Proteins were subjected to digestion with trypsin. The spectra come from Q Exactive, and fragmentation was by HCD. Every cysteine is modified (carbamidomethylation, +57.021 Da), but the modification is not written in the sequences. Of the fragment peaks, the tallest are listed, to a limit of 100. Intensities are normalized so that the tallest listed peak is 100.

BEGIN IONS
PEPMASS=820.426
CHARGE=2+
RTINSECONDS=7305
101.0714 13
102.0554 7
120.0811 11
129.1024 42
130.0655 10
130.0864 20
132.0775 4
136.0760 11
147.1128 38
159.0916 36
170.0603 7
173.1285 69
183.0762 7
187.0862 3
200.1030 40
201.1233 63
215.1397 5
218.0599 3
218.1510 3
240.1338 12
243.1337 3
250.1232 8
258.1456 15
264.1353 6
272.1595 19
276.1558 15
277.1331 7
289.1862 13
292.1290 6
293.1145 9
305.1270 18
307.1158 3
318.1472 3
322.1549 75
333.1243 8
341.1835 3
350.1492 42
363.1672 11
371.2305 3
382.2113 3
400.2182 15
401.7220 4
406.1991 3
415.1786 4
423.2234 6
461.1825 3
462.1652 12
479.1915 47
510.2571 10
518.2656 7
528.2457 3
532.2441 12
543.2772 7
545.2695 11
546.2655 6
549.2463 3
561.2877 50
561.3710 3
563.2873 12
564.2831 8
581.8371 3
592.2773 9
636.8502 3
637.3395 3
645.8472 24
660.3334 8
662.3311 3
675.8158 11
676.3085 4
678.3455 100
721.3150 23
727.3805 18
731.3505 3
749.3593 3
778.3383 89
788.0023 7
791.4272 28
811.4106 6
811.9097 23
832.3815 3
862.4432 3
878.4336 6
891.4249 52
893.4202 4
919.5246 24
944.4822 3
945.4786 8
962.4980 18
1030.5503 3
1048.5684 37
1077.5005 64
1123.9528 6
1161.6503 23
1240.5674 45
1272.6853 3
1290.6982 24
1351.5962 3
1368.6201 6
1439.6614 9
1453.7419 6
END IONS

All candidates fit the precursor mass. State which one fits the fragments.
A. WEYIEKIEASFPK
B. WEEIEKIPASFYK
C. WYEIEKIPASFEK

WYEIEKIPASFEK (C). Looking at matched b and y ions, we get 13 for A, 3 for B and 18 for C.

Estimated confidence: 99%
Marked peaks: 678.35 is y6 | 322.15 is a2 | 479.19 is b3 | 350.15 is b2 | 129.10 is y1-H2O | 147.11 is y1 | 1048.57 is y9 | 159.09 is W immonium | 791.43 is y7 | 1290.70 is y11 | 919.52 is y8 | 645.85 is y11^2 | 1161.65 is y10 | 811.91 is p-NH3^2 | 721.32 is b5 | 130.09 is y1-NH3 | 962.50 is b7 | 727.38 is y12^2 | 258.15 is y2-H2O | 276.16 is y2 | 563.29 is y5-H2O | 136.08 is Y immonium | 120.08 is F immonium | 510.26 is y4 | 592.28 is b4 | 293.11 is internal YE | 945.48 is b7-NH3 | 564.28 is a4 | 660.33 is y6-H2O | 102.06 is E immonium | 811.41 is p-H2O^2 | 1453.74 is y12 | 423.22 is y3 | 215.14 is internal EI-CO | 944.48 is b7-H2O | 637.34 is y11-NH3^2 | 371.23 is internal IEK | 1272.69 is y11-H2O | 461.18 is b3-H2O | 406.20 is y3-NH3 | 636.85 is y11-H2O^2 | 243.13 is internal EI | 832.38 is b6-NH3 | 1030.55 is y9-H2O
Another precursor seems to contribute: SIAQYWLGCPTSEK/2 at m/z 820.39, with 201.12 is b2 | 272.16 is b3 | 400.22 is b4 | 561.29 is y5 | 749.36 is b6 | 778.34 is y7 | 862.44 is b7 | 891.42 is y8 | 1077.50 is y9 | 1240.57 is y10 | 1368.62 is y11 | 1439.66 is y12